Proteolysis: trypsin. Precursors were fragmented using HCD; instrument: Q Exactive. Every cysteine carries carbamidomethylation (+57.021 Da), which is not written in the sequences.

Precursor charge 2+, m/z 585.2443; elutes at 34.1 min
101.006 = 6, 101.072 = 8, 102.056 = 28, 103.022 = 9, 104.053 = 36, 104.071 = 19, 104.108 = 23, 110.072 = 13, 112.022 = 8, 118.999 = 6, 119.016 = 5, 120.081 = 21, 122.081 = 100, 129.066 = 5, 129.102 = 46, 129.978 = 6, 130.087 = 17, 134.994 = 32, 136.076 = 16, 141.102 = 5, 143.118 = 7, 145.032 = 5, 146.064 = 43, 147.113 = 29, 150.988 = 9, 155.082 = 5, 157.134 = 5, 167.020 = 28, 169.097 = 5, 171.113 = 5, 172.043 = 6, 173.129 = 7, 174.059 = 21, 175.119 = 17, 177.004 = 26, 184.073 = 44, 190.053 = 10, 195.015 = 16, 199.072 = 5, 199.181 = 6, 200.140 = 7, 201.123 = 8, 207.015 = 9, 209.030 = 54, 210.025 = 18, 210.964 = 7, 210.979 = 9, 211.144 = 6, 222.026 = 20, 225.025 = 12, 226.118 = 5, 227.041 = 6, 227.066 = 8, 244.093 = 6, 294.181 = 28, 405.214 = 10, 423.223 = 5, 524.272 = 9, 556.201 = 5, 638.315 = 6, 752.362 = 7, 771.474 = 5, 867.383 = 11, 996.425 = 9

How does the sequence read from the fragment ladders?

Precursor neutral mass is 1168.474 Da (m/z 585.2443, charge state 2+).

Stepping through the y ions from the C-terminus, beginning from water plus a proton (19.018):
y1 147.113: +128.095 = K
y2 294.181: +147.068 = F
y3 423.223: +129.042 = E
y4 524.272: +101.049 = T
y5 638.315: +114.043 = N
y6 752.362: +114.047 = N
y7 867.383: +115.021 = D
y8 996.425: +129.042 = E
From the final y ion to the full peptide (MH+): 173.06 = M with the terminal +42.01

Assigned peptide (+42.01)-MEDNNTEFK, theoretical mass 1168.471 Da.

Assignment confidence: very high
Peak assignments: 129.10 = y1-H2O; 146.06 = a1; 104.05 = imm(M); 147.11 = y1; 102.06 = imm(E); 294.18 = y2; 120.08 = imm(F); 174.06 = b1; 130.09 = y1-NH3; 867.38 = y7; 405.21 = y3-H2O; 996.43 = y8; 524.27 = y4; 752.36 = y6; 638.32 = y5; 423.22 = y3